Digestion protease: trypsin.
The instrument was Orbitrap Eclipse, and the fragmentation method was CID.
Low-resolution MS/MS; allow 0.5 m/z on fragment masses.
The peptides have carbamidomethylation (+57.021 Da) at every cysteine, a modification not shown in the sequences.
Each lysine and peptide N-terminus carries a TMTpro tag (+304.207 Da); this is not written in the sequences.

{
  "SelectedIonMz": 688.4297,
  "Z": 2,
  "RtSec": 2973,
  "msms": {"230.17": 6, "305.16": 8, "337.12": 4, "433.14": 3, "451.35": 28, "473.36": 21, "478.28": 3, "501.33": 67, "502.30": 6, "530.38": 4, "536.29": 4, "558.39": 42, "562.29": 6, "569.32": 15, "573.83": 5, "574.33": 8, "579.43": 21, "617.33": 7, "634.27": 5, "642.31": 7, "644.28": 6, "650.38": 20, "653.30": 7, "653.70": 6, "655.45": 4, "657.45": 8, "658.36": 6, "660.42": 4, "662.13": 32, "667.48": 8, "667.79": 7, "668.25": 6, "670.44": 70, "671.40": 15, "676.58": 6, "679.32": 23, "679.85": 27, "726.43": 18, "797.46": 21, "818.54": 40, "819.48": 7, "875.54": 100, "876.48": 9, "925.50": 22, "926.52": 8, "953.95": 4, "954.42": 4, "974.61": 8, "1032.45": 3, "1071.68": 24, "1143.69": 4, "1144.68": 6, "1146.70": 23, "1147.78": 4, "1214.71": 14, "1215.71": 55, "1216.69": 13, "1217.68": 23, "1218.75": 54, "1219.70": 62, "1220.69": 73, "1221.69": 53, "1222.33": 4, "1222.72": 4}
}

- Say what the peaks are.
  451.35 → y1 +K
579.43 → y2 +Q
650.38 → y3 +A
818.54 → y5 +PA
875.54 → y6 +G
974.61 → y7 +V
501.33 → b2 +PV
558.39 → b3 +G
655.45 → b4 +P
726.43 → b5 +A
797.46 → b6 +A
925.50 → b7 +Q
562.29 → y2-NH3
473.36 → a2
530.38 → a3
679.32 → prec-H2O++
502.30 → b2 M+1
819.48 → y5 M+1
876.48 → y6 M+1
926.52 → b7 M+1

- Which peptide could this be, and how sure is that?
  1. PVGPAAQK, almost certain

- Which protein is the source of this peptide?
  Alpha-glucosides-binding periplasmic protein AglE (KY5_3136, A0A291Q9P4), residues 142 to 149.

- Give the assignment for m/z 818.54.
  m/z 818.54 is assigned as y5, that is, the last 5 residues (PAAQK), charge 1+.